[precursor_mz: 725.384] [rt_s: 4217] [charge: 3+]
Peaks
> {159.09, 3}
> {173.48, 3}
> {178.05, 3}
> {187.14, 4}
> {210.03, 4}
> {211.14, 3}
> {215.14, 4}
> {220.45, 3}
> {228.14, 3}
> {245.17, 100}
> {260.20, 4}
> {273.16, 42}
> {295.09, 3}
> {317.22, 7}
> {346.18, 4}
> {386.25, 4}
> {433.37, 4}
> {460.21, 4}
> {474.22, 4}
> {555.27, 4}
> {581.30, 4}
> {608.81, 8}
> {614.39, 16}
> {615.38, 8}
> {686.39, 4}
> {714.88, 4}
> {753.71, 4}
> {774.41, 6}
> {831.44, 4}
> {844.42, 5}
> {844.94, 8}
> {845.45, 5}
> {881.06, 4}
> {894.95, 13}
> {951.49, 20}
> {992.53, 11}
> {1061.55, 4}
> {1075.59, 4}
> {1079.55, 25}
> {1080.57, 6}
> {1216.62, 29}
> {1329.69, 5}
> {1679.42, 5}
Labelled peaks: a2 (245.17); b2 (273.16); y11 (1216.62); y10 (1079.55); y18++ (951.49); y6 (614.39); y17++ (894.95); y9 (992.53); y11++ (608.81); y3 (317.22); y7 (774.41); b8 (845.45); b12 (1329.69); y16++ (844.42); b3 (386.25); y10-H2O (1061.55); y13++ (714.88); internal IT-CO (187.14); internal IT (215.14); y2 (260.20)
ID: (+26.02)-FVITSGDVIHSFAC(+57.02)PSLGIK
Confidence: 80%
Measured neutral mass: 2173.130 Da

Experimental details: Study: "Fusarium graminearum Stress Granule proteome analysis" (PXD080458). The analysed material came from Fusarium graminearum. Conditions of this sample: extract: stress granule-enriched fraction. For digestion, trypsin was used. Spectrometer: Q Exactive.